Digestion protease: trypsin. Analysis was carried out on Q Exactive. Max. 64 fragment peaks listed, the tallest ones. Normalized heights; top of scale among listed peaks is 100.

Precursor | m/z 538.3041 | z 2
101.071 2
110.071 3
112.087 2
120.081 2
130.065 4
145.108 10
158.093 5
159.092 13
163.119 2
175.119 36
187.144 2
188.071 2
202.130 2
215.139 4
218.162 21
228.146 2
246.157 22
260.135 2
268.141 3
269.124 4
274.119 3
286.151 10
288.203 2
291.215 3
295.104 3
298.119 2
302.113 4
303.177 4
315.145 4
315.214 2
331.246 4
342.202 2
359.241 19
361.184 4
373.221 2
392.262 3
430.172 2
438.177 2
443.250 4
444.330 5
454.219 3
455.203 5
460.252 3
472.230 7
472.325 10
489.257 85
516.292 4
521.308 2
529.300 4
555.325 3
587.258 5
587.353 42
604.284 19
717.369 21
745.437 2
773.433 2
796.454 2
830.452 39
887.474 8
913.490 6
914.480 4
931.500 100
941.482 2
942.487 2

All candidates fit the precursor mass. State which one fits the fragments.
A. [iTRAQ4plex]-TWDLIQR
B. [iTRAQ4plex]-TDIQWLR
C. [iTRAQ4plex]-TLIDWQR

Choose C, [iTRAQ4plex]-TLIDWQR. Match counts for b and y ions: 5 for A, 5 for B and 11 for C.

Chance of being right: 0.99
Peak identities: imm. Q at 101.071 | imm. R-NH3 at 112.087 | tag ion at 145.108 | y1-NH3 at 158.093 | imm. W at 159.092 | y1 at 175.119 | a1 at 218.162 | b1 at 246.157 | int. DW-CO at 274.119 | y2-NH3 at 286.151 | int. DW at 302.113 | y2 at 303.177 | int. WQ at 315.145 | a2 at 331.246 | int. LID at 342.202 | b2 at 359.241 | int. DWQ at 430.172 | a3 at 444.330 | y3-NH3 at 472.230 | b3 at 472.325 | y3 at 489.257 | precursor-H2O++ at 529.300 | y4-NH3 at 587.258 | b4 at 587.353 | y4 at 604.284 | y5 at 717.369 | a5 at 745.437 | b5 at 773.433 | y6 at 830.452